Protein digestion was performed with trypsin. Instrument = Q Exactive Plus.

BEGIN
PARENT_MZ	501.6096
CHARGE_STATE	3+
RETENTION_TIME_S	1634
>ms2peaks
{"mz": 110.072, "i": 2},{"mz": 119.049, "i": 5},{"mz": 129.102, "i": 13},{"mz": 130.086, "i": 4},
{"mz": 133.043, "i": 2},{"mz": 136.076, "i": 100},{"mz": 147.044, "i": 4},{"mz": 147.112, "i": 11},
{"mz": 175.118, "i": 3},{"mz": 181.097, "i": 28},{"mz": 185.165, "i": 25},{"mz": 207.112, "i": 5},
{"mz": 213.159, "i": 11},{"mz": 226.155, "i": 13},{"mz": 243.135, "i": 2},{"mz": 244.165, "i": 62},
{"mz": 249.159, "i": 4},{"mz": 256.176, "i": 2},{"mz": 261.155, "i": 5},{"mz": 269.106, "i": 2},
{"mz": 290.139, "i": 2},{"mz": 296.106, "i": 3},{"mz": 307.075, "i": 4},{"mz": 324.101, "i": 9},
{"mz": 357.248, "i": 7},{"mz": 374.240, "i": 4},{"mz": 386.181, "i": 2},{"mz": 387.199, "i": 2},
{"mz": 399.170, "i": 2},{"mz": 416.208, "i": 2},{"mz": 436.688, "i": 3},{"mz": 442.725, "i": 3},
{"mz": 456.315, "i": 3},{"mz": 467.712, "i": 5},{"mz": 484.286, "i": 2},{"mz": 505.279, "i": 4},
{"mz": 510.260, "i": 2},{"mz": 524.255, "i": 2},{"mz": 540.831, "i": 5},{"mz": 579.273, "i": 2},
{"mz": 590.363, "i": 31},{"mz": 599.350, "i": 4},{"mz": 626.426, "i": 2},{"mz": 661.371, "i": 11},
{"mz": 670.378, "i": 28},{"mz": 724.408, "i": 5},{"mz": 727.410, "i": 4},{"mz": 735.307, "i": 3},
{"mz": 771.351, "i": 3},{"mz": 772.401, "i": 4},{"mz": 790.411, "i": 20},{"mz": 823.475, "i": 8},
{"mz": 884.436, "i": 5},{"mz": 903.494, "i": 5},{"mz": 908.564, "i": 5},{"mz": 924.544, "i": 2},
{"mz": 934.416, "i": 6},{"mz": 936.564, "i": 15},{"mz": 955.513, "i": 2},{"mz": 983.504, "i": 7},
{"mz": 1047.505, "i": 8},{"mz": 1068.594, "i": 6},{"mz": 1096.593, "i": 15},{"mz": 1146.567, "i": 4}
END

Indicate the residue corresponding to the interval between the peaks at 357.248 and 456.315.
The two peaks differ by 99.067; this matches valine (V), residue mass 99.068.

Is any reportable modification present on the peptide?
Reportable modification: yes; carbamidomethylation on C2.

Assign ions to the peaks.
imm. Y = 136.076, y(2) = 244.165, y(11)++ = 590.363, y(12)++ = 670.378, internal IV-CO = 185.165, y(1)-H2O = 129.102, y(2)-H2O = 226.155, y(12)-H2O++ = 661.371, internal IV = 213.159, y(1) = 147.112, b(2) = 324.101, b(9) = 1047.505, y(3) = 357.248, b(8) = 934.416, y(10)++ = 540.831, b(8)++ = 467.712, y(1)-NH3 = 130.086, b(10) = 1146.567, y(4) = 456.315, a(2) = 296.106, y(9) = 924.544, b(9)++ = 524.255, b(4) = 579.273, internal C[Carbamidomethyl]VR = 416.208, b(4)++ = 290.139, y(6) = 626.426, imm. C(cam) = 133.043, internal VR = 256.176

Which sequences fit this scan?
#1 YC[Carbamidomethyl]VRPNSGIVLPK | 99%

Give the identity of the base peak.
m/z 136.076 = imm. Y; the immonium ion of tyrosine.

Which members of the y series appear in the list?
y1, y2, y3, y4, y6, y9, y10, y11 and y12.